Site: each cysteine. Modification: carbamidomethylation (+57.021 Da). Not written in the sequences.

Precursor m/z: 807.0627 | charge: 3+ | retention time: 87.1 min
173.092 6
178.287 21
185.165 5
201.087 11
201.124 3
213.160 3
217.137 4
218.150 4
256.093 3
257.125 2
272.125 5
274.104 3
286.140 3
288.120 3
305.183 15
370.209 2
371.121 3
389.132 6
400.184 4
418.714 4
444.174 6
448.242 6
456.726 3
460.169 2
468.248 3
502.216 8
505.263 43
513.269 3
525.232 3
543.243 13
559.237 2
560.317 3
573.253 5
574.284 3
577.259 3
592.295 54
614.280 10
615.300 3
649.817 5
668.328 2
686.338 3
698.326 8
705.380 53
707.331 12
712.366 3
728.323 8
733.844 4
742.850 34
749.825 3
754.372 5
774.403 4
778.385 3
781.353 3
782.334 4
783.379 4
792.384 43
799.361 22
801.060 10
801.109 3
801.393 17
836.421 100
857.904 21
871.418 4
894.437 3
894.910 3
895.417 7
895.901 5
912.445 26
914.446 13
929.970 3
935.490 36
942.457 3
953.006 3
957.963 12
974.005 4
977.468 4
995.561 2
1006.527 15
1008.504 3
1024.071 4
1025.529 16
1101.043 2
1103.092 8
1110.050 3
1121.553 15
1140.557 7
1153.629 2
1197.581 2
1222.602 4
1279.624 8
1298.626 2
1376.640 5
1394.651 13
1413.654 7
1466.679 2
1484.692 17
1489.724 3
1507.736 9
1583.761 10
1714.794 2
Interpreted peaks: 836.421 is y8, 592.295 is y6, 705.380 is y7, 505.263 is y5, 935.490 is y9, 912.445 is b10, 799.361 is b9, 1484.692 is b16, 801.393 is precursor-17^3, 1025.529 is b11, 1121.553 is y11, 305.183 is y3, 1006.527 is y10, 543.243 is b6, 1394.651 is y14, 201.087 is b2, 1583.761 is b17, 614.280 is b7, 801.060 is precursor-18^3, 1507.736 is y15, 728.323 is b8, 1279.624 is y13, 895.417 is b10-17, 1140.557 is b12, 1413.654 is b15, 448.242 is y4, 444.174 is b5, 173.092 is a2, 389.132 is int(DGTD), 272.125 is b3, 754.372 is y15^2, 1376.640 is y14-18, 218.150 is y2, 418.714 is y8^2, 783.379 is y24^3, 782.334 is b9-17, 1222.602 is y12, 400.184 is int(DVAN), 201.124 is y2-17, 1008.504 is b11-17, 1489.724 is y15-18, 894.437 is b10-18, 929.970 is y19-18^2, 468.248 is y9^2, 781.353 is b9-18, 286.140 is int(DVA), 288.120 is int(TDA), 525.232 is b6-18, 256.093 is int(DGT-18), 1110.050 is y23^2, 574.284 is y6-18, 274.104 is int(DGT), 1466.679 is b16-18, 370.209 is int(ANAI), 1197.581 is b13, 1714.794 is b18, 1298.626 is b14, 1101.043 is y23-18^2, 257.125 is int(ANA)
What it could be: {"AEAGDVANAILDGTDAVMLSGE[+14.0157]SAK": "90%"}
Mods: methylation on E22 | Precursor mass error: +3.2 ppm | Intensity explained: 70% | Backbone bonds with an ion: 22 of 24 | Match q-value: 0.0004 | From protein: Pyruvate kinase I (pykF, P0AD62) | Measured neutral mass: 2418.166 Da | Order not fixed by the main ion series: G4-D5, A24-K25

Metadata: The sample was obtained from Escherichia coli. Sample details: fraction: peptide SEC fraction 7. Peptides were generated by digestion with trypsin. MS2 spectra: HCD, acquired on Orbitrap Fusion Lumos.